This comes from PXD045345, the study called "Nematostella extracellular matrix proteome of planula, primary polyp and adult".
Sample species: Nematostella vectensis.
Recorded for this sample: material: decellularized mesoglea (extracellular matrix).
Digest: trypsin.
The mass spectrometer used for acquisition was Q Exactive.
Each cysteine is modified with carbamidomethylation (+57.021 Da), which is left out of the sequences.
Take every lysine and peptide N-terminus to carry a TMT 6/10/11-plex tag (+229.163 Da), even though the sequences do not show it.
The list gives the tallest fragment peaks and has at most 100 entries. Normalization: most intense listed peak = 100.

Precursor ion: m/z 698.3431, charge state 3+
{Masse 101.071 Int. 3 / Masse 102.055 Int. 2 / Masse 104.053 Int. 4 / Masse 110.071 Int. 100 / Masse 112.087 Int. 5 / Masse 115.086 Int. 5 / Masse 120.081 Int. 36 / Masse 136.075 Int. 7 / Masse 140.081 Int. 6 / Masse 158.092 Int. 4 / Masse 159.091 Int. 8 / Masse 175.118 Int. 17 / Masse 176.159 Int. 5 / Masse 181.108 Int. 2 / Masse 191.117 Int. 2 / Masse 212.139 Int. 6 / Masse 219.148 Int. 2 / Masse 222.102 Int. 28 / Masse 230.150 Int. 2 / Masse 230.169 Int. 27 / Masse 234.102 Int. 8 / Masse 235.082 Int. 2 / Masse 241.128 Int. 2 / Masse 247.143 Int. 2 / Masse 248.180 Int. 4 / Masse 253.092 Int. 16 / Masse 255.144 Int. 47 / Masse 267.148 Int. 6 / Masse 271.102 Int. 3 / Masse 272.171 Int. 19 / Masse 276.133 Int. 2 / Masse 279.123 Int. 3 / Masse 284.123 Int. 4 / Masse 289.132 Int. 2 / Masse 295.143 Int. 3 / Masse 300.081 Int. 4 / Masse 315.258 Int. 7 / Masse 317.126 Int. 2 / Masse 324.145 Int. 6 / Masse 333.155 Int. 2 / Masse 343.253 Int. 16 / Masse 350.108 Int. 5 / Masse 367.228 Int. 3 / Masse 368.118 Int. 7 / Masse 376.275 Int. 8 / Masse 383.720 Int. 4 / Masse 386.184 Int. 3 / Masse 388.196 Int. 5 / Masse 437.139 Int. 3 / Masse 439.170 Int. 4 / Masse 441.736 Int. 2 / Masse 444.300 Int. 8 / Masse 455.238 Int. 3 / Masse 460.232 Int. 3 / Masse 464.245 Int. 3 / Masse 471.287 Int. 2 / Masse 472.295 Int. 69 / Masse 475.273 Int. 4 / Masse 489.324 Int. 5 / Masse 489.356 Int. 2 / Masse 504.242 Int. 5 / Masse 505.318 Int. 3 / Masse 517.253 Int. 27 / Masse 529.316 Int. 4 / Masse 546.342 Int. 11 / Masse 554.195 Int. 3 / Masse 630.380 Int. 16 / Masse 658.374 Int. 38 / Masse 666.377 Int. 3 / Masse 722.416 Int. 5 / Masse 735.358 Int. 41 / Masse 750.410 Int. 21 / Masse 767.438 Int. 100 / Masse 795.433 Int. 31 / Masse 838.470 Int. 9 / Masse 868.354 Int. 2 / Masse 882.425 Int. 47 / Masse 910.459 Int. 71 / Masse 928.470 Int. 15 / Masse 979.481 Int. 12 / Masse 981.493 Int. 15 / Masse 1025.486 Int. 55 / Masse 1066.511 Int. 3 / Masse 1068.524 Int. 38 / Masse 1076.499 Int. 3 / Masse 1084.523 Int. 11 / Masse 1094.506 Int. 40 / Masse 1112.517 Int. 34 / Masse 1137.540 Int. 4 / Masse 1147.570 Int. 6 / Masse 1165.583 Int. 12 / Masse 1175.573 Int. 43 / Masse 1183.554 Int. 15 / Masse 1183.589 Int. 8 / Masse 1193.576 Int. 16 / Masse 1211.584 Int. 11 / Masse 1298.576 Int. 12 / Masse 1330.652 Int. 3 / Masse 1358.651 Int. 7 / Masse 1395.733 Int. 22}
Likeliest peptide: IEWHDN(+0.98)SVFFAGGMPR
Estimated probability: 0.99
Mods: deamidation on N6
Elemental formula: C93[13C]4H138N23[15N]O26S
Calculated monoisotopic mass: 2092.0039 Da
Error: +1.7 ppm
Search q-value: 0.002
Assigned peaks: {"102.055": "immonium E", "104.053": "immonium M", "110.071": "immonium H", "112.087": "immonium R-NH3", "120.081": "immonium F", "158.092": "y_1-NH3", "159.091": "immonium W", "175.118": "y_1", "219.148": "internal VF-CO", "230.169": "cleaved tag", "247.143": "internal VF", "253.092": "internal HD", "255.144": "y_2-NH3", "267.148": "internal FF-CO", "272.171": "y_2", "276.133": "internal FAG", "295.143": "internal FF", "315.258": "a_1", "317.126": "internal AGGM", "324.145": "internal WH", "333.155": "internal FAGG", "343.253": "b_1", "368.118": "internal HDN(+0.98)", "386.184": "y_3-NH3", "439.170": "internal WHD", "444.300": "a_2", "460.232": "y_4", "472.295": "b_2", "504.242": "b_6-H2O²⁺", "517.253": "y_5", "554.195": "internal WHDN(+0.98)", "630.380": "a_3", "658.374": "b_3", "735.358": "y_7", "767.438": "a_4", "795.433": "b_4", "882.425": "y_8", "910.459": "b_5", "981.493": "y_9", "1025.486": "b_6", "1068.524": "y_10", "1084.523": "a_7", "1094.506": "b_7-H2O", "1112.517": "b_7", "1183.554": "y_11", "1183.589": "a_8", "1193.576": "b_8-H2O", "1211.584": "b_8", "1298.576": "y_12", "1330.652": "a_9", "1358.651": "b_9"}